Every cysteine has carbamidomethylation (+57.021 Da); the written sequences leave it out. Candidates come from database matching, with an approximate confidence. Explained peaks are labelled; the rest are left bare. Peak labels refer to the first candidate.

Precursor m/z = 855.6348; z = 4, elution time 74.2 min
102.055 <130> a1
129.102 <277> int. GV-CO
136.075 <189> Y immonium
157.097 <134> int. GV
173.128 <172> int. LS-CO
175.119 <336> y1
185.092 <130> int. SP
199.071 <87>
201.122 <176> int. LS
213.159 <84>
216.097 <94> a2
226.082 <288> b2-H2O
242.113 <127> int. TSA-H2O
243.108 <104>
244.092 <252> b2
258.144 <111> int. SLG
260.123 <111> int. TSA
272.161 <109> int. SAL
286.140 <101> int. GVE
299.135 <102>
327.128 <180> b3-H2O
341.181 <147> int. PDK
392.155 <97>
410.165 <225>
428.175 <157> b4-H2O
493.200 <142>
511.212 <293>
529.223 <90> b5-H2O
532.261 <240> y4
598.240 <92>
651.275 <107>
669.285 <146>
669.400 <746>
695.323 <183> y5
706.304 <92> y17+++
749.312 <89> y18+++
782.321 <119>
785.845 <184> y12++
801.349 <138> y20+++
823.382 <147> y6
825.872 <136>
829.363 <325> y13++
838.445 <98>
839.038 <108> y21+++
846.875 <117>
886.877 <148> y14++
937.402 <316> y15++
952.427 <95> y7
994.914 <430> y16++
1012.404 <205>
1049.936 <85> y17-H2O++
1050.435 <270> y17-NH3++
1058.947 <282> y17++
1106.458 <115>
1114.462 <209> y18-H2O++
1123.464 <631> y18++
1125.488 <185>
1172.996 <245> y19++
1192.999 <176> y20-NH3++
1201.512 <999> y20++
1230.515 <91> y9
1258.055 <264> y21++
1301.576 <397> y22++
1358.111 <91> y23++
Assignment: ENTTTSALSLGVEQDTDSPDKDYEQYGYHR [0.99]
Mods: none; Precursor error: +0.8 ppm; Intensity explained: 75%; Cleavages seen: 19 of 29; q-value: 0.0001; Species: Marchantia polymorpha; Neutral mass: 3418.510 Da

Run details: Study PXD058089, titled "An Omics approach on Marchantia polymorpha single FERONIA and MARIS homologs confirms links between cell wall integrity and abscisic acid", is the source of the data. Taxonomy: Marchantia polymorpha. The proteins were cleaved with trypsin. Data were collected with HCD fragmentation on Q Exactive Plus.